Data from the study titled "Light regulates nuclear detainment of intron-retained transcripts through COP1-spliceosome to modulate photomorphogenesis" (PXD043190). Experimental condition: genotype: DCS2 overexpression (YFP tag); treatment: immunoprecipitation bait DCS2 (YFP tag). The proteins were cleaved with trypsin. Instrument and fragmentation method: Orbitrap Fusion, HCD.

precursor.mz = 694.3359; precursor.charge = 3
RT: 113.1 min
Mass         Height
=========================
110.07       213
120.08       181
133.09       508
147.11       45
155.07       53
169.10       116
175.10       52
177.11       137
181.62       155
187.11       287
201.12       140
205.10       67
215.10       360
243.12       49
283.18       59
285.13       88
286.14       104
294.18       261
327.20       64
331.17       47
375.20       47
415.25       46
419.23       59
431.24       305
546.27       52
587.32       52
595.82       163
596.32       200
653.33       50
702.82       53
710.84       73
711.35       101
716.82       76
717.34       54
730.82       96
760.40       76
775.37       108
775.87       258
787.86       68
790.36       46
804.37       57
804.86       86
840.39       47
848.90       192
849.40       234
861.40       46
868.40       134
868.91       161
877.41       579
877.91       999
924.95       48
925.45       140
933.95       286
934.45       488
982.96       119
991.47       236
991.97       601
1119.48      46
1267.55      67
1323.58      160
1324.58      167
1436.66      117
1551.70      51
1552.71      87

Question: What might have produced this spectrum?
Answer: VDLGFEDDIREVFDHFK
ID confidence: 0.99

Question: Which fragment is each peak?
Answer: 110.07 [Imm-H], 120.08 [Imm-F], 147.11 [y1], 187.11 [a2], 205.10 [int GF], 215.10 [b2], 285.13 [int HF], 286.14 [int DLG], 294.18 [y2], 431.24 [y3], 546.27 [y4], 595.82 [y9^2], 596.32 [y9^2 13C], 653.33 [y10^2], 710.84 [y11^2], 711.35 [y11^2 13C], 775.37 [y12^2], 840.39 [y13-NH3^2], 848.90 [y13^2], 849.40 [y13^2 13C], 868.40 [y14-H2O^2], 868.91 [y14-H2O^2 13C], 877.41 [y14^2], 877.91 [y14^2 13C], 924.95 [y15-H2O^2], 933.95 [y15^2], 934.45 [y15^2 13C], 982.96 [y16-NH3^2], 991.47 [y16^2]

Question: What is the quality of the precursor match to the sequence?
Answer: The error is -2.1 ppm relative to the theoretical m/z of 694.3373.

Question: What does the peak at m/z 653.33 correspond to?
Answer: The peak at m/z 653.33 belongs to y10^2, i.e. the last 10 residues (DIREVFDHFK), charge 2+.